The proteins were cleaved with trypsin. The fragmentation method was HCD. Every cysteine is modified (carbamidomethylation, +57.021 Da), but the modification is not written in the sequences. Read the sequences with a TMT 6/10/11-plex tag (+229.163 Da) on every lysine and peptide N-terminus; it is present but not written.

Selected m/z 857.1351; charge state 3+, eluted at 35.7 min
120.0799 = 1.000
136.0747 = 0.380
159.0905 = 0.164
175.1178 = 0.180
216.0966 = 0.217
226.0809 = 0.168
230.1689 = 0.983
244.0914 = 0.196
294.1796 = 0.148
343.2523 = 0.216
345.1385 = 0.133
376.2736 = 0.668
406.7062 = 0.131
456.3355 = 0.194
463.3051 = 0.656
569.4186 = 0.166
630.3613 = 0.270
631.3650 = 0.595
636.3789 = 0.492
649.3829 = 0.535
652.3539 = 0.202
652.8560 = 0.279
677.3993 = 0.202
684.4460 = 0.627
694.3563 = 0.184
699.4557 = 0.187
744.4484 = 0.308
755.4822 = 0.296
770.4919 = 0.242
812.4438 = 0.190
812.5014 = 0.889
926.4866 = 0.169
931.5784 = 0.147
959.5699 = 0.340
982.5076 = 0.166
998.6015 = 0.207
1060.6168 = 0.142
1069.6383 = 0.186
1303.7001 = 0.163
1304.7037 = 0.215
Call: ILLDAGFTNELVQNYWSK
Probability: 99%
PTMs: only the fixed ones
Elemental formula: C114[13C]8H187N25[15N]2O33
Calculated mass: 2568.3994 Da
Error: -6.2 ppm
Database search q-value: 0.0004
Stretches of unproven order: N9-E10, L11-Q13
Fragment matches: 120.0799 is immonium F, 136.0747 is immonium Y, 159.0905 is immonium W, 216.0966 is int(TN), 226.0809 is int(NE-H2O), 230.1689 is intact tag, 244.0914 is int(NE), 343.2523 is b_1, 345.1385 is int(TNE), 376.2736 is y_1, 456.3355 is b_2, 463.3051 is y_2, 569.4186 is b_3, 649.3829 is y_3, 684.4460 is b_4, 755.4822 is b_5, 812.4438 is y_4, 812.5014 is b_6, 926.4866 is y_5, 931.5784 is a_7, 959.5699 is b_7, 1060.6168 is b_8, 1303.7001 is b_10, 1304.7037 is b_10 iso1